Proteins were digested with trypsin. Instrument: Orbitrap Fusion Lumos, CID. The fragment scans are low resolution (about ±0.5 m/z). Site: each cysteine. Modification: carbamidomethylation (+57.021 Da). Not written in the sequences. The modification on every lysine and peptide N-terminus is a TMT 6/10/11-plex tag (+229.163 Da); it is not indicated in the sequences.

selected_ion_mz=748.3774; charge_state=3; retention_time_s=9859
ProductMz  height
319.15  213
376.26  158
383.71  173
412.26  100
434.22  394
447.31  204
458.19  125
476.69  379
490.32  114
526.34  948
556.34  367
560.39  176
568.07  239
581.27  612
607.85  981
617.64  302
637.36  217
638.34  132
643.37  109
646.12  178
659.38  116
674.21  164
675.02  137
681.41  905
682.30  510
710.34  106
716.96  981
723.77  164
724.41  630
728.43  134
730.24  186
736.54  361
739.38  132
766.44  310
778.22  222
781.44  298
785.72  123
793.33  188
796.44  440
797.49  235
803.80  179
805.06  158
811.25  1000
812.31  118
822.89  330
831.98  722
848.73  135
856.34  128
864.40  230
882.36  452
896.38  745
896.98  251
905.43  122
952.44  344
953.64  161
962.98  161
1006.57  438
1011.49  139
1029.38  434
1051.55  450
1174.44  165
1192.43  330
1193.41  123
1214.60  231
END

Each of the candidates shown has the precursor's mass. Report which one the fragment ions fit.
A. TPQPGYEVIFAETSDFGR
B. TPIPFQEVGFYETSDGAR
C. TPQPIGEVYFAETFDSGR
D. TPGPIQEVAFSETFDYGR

Answer: C (TPQPIGEVYFAETFDSGR).

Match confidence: very high, 99%
Assigned peaks:
y7	811.25
b9(2+)	607.85
b11(2+)	716.96
b10(2+)	681.41
b13(2+)	831.98
y5	581.27
y6	682.30
y8	882.36
b8	1051.55
b16(2+)	1006.57
y9	1029.38
y4	434.22
b3	556.34
b7	952.44
b13-18(2+)	822.89
y10	1192.43
b5	766.44
b12(2+)	781.44
b9	1214.60
y8-18	864.40
y3	319.15
y7-18	793.33
y10-18	1174.44
b15(2+)	962.98
y13(2+)	739.38
y10+i	1193.41
b14(2+)	905.43
y7+i	812.31